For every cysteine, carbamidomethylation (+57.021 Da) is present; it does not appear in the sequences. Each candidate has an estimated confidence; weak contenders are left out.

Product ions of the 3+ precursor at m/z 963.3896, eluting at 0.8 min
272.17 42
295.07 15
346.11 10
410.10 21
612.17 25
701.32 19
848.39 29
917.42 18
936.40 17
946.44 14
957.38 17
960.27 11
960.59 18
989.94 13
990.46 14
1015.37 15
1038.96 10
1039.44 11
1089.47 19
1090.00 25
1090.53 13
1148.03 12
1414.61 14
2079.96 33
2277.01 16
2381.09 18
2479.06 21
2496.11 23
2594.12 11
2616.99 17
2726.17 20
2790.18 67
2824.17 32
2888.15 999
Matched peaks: 272.17 = y2; 701.32 = y6; 848.39 = y7; 1414.61 = y11; 1089.47 = y19 2+; 2277.01 = y20; 2479.06 = y22; 2594.12 = y23; 295.07 = b2; 410.10 = b3; 612.17 = b5; 2616.99 = b23; 917.42 = y8-H3PO4; 946.44 = y17-H3PO4 2+; 989.94 = y18-H3PO4 2+; 2079.96 = y19-H3PO4; 1090.00 = y20-H3PO4 2+; 2381.09 = y22-H3PO4; 2496.11 = y23-H3PO4; 957.38 = prec-H2O 3+; 2888.15 = prec
Hits:
1. M(ox)M(ox)DSDVTSGQGAFDRKDS(ph)FGNEEPR (0.90)
PTMs: oxidation on M1, oxidation on M2 and phosphorylation on S18
Molecular formula: C113H175N34O49PS2
Explained intensity: 85%
Bonds covered: 8 of 24
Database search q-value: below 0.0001
Neutral mass: 2887.147 Da

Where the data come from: Recorded for this sample: organism: Hordeum vulgare; strain: Golden Promise; material: embryo; extract: phosphopeptide enrichment (HAMMOC, titania). The digesting enzyme was trypsin. The experiment used TripleTOF 5600 as its mass spectrometer.